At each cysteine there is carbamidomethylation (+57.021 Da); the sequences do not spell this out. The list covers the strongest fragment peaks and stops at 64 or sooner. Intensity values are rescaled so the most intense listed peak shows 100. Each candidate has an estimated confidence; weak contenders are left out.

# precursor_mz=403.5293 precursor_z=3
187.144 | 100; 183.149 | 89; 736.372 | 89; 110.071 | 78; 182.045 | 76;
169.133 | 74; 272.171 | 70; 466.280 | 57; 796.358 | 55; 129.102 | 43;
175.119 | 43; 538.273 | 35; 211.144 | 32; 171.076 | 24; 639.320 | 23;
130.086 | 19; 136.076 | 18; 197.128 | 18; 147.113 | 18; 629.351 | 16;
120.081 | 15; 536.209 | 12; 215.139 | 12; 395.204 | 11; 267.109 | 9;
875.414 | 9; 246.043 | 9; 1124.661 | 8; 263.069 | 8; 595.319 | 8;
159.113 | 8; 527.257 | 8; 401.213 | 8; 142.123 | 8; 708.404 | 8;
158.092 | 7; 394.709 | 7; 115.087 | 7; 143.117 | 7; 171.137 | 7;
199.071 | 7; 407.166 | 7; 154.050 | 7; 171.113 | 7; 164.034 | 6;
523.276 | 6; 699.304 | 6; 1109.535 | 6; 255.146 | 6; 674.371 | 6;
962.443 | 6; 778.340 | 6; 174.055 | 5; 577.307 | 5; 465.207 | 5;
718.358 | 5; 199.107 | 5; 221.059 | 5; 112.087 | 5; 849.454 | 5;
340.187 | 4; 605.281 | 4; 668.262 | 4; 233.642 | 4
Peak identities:
* 175.119 = y1
* 272.171 = y2
* 401.213 = y3
* 538.273 = y4
* 639.320 = y5
* 736.372 = y6
* 849.454 = y7
* 263.069 = b2
* 158.092 = y1-NH3
* 255.146 = y2-NH3
* 718.358 = y6-H2O
* 199.071 = b2-CH4SO
* 465.207 = int(PTHE)
* 110.071 = imm(H)
* 112.087 = imm(R-NH3)
Candidate: DM(+15.99)PLPTHEPR 99%
Modified residues: oxidation on M2
Chemical formula: C51H81N15O17S
Monoisotopic mass: 1207.5656 Da
Precursor error: +0.4 ppm
Precursor neutral mass: 1207.566 Da

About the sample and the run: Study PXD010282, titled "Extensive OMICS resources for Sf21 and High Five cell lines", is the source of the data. The study covers Spodoptera frugiperda and Trichoplusia ni. Experimental condition: strain: Sf21; material: cells; extract: tryptic peptides, high pH reversed-phase prefractionated; method: MaxQuant Andromeda peak list, HCD FTMS. Digestion of the proteins employed trypsin. These are deconvoluted peaks, so an ion of higher charge, the precursor included, can appear at its 1+ m/z.